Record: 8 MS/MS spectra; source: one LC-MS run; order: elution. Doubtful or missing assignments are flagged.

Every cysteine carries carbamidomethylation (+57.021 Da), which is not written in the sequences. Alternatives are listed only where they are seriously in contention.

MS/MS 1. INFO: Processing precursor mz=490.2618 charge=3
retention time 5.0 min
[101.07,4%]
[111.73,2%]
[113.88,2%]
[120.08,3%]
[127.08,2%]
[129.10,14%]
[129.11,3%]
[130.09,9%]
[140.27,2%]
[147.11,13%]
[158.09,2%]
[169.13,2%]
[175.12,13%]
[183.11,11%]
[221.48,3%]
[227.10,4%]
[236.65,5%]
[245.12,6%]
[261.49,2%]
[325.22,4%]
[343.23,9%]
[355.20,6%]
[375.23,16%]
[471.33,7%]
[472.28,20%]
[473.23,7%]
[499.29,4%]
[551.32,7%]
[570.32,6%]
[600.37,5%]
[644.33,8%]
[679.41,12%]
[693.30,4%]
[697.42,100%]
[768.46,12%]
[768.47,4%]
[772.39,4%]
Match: no confident match
Precursor neutral mass: 1467.764 Da

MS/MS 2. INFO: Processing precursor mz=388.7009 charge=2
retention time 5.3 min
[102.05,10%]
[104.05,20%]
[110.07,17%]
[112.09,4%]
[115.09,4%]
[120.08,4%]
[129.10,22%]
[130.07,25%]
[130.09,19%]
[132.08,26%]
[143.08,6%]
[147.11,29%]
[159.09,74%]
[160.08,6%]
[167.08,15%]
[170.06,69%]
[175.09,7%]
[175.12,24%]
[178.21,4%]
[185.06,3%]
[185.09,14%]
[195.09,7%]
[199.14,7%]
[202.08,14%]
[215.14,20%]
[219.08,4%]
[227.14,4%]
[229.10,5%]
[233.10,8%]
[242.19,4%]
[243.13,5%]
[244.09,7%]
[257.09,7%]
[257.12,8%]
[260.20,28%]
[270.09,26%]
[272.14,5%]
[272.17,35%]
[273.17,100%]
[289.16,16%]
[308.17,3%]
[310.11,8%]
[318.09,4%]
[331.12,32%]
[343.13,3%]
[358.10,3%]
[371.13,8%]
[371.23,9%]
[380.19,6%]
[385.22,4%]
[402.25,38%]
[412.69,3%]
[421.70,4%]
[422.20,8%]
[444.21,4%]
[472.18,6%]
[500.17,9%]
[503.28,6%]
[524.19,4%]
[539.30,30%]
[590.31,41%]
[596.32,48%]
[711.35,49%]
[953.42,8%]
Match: no confident match
Precursor neutral mass: 775.387 Da

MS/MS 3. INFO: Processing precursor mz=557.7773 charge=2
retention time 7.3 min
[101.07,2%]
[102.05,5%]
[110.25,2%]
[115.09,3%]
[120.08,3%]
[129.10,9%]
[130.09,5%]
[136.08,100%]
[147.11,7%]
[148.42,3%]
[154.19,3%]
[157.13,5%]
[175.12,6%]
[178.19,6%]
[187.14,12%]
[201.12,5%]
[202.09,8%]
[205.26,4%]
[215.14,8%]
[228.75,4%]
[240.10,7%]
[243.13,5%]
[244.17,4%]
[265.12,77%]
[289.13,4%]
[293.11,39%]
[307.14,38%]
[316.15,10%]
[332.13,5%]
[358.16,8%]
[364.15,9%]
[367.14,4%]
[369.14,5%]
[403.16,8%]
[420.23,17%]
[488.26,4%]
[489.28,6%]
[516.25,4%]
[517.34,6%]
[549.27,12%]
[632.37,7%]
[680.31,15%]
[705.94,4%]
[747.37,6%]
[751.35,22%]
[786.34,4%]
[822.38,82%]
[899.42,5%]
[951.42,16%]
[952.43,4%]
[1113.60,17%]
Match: no peptide assigned
Precursor neutral mass: 1113.540 Da

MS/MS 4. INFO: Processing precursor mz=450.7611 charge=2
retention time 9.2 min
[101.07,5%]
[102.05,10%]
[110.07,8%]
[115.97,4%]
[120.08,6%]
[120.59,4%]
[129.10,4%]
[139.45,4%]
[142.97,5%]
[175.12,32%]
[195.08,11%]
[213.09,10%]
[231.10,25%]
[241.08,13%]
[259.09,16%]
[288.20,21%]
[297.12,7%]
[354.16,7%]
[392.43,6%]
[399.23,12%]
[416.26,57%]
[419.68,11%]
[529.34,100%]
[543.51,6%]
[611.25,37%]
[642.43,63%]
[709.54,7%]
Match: (ac)-DTLAVALR
Assignment confidence: leaning, 80%
Other contenders: none close
Precursor neutral mass: 899.508 Da
Fragment matches:
175.12 y1
231.10 a2
241.08 b2-H2O
259.09 b2
288.20 y2
354.16 b3-H2O
529.34 y5
642.43 y6

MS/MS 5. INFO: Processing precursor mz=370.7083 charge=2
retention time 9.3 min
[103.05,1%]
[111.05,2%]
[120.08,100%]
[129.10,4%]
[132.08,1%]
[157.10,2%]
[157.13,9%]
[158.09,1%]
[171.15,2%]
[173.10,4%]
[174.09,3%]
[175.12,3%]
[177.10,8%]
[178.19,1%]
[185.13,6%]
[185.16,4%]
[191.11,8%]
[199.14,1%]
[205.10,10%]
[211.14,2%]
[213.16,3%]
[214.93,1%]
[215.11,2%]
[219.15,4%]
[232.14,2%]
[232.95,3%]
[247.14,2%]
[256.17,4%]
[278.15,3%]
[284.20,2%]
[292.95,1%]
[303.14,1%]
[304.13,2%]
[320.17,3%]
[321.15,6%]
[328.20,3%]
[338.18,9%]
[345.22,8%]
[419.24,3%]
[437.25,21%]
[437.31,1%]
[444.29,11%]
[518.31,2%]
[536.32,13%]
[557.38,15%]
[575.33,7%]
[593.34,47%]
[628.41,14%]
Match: no peptide assigned
Precursor neutral mass: 739.402 Da

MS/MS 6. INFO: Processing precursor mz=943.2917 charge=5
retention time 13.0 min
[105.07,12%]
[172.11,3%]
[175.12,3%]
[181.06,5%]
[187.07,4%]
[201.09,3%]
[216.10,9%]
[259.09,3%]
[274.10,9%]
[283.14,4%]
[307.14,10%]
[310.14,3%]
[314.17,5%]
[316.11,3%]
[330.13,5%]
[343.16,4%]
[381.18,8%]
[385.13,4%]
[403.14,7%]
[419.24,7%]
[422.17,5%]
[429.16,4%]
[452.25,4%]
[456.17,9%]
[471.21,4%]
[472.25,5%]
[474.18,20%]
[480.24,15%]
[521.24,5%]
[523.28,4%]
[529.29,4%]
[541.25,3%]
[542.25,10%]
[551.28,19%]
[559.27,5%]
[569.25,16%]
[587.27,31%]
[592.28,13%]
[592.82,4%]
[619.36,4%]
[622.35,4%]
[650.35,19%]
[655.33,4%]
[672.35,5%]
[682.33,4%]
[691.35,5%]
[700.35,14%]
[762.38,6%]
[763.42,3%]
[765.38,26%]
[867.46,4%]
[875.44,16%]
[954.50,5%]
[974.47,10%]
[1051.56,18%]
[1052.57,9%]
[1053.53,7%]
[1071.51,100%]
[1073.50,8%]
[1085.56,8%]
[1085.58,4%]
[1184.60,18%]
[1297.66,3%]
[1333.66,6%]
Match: no peptide assigned
Precursor neutral mass: 4711.422 Da

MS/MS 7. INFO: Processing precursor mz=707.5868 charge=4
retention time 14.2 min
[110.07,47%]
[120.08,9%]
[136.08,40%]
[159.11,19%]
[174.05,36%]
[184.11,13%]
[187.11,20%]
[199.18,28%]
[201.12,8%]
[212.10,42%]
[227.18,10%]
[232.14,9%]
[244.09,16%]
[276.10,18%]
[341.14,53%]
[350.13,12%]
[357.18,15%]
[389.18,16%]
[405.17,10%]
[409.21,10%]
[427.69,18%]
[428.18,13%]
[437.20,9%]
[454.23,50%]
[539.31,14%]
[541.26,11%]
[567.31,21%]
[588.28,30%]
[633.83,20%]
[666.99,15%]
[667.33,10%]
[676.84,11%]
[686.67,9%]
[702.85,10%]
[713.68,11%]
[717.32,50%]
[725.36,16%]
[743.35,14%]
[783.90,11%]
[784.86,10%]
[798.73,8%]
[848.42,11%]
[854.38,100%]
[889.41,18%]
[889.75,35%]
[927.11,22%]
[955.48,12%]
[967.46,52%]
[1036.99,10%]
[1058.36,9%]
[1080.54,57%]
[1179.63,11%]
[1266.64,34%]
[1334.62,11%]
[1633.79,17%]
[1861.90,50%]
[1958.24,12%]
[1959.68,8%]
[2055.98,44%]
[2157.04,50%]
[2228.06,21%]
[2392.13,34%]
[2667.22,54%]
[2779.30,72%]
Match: unknown
Precursor neutral mass: 2826.318 Da

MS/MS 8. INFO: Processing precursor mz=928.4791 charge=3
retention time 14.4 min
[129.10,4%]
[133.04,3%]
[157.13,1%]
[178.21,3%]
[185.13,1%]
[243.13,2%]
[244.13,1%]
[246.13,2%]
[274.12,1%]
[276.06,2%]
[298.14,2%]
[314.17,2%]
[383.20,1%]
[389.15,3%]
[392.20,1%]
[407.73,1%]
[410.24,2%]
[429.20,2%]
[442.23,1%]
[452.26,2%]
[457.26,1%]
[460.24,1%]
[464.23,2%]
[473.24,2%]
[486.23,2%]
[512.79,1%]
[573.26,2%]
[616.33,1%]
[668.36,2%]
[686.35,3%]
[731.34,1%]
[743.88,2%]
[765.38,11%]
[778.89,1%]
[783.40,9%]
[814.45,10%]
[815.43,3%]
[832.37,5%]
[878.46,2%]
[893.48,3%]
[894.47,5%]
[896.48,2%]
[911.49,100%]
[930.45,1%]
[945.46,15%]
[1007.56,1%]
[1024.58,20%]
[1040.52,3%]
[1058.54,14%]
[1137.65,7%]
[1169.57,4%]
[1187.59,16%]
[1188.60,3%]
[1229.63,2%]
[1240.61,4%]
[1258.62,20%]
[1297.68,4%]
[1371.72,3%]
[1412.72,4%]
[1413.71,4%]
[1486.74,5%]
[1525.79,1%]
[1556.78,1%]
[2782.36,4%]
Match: no reliable match
Precursor neutral mass: 2782.415 Da

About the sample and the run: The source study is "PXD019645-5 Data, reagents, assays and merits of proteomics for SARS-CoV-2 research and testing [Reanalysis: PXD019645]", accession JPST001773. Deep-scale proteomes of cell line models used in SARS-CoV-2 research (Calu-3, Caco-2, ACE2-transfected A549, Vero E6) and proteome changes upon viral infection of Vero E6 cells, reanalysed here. Cell lysate digested and fractionated offline (about 48 fractions); fractions analysed by LC-MS/MS on an Orbitrap Fusion Lumos, processed with MaxQuant. enzyme=trypsin. Mass spectrometer used: Orbitrap Fusion Lumos.